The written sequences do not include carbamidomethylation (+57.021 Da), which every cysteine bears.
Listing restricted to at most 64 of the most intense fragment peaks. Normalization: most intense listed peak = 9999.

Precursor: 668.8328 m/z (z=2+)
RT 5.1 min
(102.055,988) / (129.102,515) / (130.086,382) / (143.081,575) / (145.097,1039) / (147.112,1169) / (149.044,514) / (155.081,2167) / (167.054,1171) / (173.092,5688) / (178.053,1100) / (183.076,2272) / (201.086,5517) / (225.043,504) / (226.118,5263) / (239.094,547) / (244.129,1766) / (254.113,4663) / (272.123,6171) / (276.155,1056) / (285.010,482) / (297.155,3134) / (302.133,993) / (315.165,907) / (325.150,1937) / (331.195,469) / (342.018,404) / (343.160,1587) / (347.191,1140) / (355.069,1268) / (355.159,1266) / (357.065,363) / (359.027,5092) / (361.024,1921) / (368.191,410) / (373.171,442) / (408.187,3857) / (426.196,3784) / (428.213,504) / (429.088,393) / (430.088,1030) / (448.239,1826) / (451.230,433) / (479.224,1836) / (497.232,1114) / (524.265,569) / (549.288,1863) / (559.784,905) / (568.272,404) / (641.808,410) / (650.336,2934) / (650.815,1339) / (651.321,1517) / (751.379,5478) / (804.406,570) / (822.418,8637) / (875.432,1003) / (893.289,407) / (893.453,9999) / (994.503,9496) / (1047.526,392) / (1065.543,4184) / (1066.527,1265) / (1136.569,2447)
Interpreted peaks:
- 147.112: y1 +K
- 276.155: y2 +E
- 347.191: y3 +A
- 448.239: y4 +T
- 549.288: y5 +T
- 650.336: y6 +T
- 751.379: y7 +T
- 822.418: y8 +A
- 893.453: y9 +A
- 994.503: y10 +T
- 1065.543: y11 +A
- 1136.569: y12 +A
- 201.086: b2 +EA
- 272.123: b3 +A
- 343.160: b4 +A
- 129.102: y1-H2O
- 130.086: y1-NH3
- 804.406: y8-H2O
- 1047.526: y11-H2O
- 524.265: y11-H2O++
- 559.784: y12-H2O++
- 183.076: b2-H2O
- 254.113: b3-H2O
- 325.150: b4-H2O
- 426.196: b5-H2O
- 497.232: b6-H2O
- 568.272: b7-H2O
- 102.055: a1
- 173.092: a2
- 244.129: a3
- 315.165: a4
- 143.081: internal AA
- 302.133: internal TAE
Sequence: EAAATAATTTTAEK
Match confidence: secure, 99%
Other candidates: nothing close
Modified residues: none | Chemical formula: C54H93N15O24 | Theoretical neutral mass: 1335.6518 Da | Precursor error: -0.6 ppm | Intensity explained: 69% | From protein: Uncharacterized protein (DDB_G0268236, Q55F70) | Species: Dictyostelium discoideum | Neutral mass: 1335.651 Da | Stretches of unproven order: E1-A2

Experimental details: The study covers Dictyostelium discoideum and Salmonella enterica subsp. enterica serovar Typhimurium str. 14028S. Sample conditions: fraction: gel slice 4. Cleaved with trypsin. MS/MS on Q Exactive, fragmentation by HCD.